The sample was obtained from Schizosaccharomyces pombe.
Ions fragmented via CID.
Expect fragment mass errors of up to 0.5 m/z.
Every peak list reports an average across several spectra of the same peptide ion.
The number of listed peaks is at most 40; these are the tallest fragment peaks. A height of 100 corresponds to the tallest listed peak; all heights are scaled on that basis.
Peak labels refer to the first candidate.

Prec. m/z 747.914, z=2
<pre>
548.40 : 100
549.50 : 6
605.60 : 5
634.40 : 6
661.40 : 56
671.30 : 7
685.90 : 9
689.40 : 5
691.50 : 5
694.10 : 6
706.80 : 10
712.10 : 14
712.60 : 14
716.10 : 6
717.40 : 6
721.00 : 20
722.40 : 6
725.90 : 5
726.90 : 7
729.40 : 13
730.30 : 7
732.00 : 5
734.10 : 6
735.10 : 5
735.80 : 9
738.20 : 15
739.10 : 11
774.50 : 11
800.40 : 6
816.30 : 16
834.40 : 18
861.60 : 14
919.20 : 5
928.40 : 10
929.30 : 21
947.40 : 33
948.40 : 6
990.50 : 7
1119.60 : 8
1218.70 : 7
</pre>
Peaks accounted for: 548.40 y4, 549.50 y4 M+1, 634.40 b5, 661.40 y5, 691.50 y11^2, 774.50 y6, 834.40 b7, 861.60 y7, 947.40 b8, 948.40 b8 M+1, 990.50 y8, 1119.60 y9, 1218.70 y10
Ranked matches:
#1 LYVEESIIPLYR (99%)
Mods: none
Formula: C71H111N15O20
Matched intensity: 53%
Bond coverage: 8 of 11
From protein: Putative pyridoxal kinase C6F6.11c (SPAC6F6.11c, O14242)
Organism: Schizosaccharomyces pombe